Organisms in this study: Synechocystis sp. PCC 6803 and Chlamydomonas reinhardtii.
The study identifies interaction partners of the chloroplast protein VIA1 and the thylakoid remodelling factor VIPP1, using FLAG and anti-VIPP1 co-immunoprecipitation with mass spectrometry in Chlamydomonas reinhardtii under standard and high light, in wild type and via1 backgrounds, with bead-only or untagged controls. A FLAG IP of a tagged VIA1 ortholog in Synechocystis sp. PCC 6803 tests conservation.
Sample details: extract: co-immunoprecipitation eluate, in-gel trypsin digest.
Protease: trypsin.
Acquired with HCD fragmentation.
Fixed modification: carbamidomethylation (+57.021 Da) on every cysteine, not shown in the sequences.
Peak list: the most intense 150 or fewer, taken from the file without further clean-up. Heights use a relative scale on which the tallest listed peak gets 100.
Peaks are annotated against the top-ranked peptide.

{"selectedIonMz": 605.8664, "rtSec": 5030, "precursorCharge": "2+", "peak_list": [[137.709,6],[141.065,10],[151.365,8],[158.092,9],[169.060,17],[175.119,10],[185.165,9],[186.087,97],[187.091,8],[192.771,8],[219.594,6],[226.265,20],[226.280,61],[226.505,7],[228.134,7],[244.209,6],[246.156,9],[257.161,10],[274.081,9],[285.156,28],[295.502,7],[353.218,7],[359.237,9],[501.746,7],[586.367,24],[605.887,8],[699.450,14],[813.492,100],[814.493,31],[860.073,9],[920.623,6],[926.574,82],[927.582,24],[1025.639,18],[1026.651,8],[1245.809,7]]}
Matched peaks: y1 = 175.119 | y2 = 246.156 | y3 = 359.237 | y5 = 586.367 | y6 = 699.450 | y7 = 813.492 | y8 = 926.574 | y9 = 1025.639 | b2 = 186.087 | b3 = 285.156 | b2-NH3 = 169.060 | a2 = 158.092 | a3 = 257.161 | int. IN = 228.134 | b2 isotope = 187.091 | y7 isotope = 814.493 | y8 isotope = 927.582 | y9 isotope = 1026.651
Candidate: ANVININILAR, firm
Mods: none
Chemical formula: C53H95N17O15
Theoretical neutral mass: 1209.7194 Da
Cleavages seen: 8 of 10
From protein: DNA-directed RNA polymerase subunit beta C-terminal section (rpoB2, Q8HTL7)
Organism: Chlamydomonas reinhardtii
Stretches of unproven order: A1-N2, N7-I8